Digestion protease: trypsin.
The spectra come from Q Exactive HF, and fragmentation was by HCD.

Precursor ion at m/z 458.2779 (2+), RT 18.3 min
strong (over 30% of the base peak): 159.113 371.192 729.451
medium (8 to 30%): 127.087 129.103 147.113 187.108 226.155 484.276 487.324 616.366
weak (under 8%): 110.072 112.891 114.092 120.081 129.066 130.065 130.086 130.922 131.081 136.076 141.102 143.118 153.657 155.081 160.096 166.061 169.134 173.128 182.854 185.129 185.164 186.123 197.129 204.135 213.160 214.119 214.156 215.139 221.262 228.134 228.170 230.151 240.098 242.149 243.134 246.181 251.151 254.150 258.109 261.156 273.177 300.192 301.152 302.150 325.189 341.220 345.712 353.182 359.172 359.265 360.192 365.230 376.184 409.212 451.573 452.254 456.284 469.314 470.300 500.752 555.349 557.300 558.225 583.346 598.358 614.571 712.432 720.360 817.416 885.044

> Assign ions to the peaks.
147.11: y1+ +K
246.18: y2+ +V
359.27: y3+ +I
487.32: y4+ +Q
616.37: y5+ +E
729.45: y6+ +I
365.23: y6++
187.11: b2+ +SV
300.19: b3+ +I
129.10: y1-H2O+
130.09: y1-NH3+
228.17: y2-H2O+
469.31: y4-H2O+
470.30: y4-NH3+
598.36: y5-H2O+
159.11: a2+
185.16: internal VI-CO
213.16: internal VI
214.16: internal QI-CO
215.14: internal IE-CO
240.10: internal EQ-H2O
242.15: internal QI
243.13: internal IE
258.11: internal EQ
341.22: internal QIV
353.18: internal IEQ-H2O
371.19: internal IEQ
484.28: internal IEQI

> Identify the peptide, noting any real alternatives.
SVIEQIVK 99%

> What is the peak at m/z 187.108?
What appears at m/z 187.108 is b2+, namely the first 2 residues (SV), charge 1+.

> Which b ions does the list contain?
b2 and b3.

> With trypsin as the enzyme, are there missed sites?
None.

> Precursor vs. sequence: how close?
The m/z should be 458.2791 in theory, so the error is -2.7 ppm.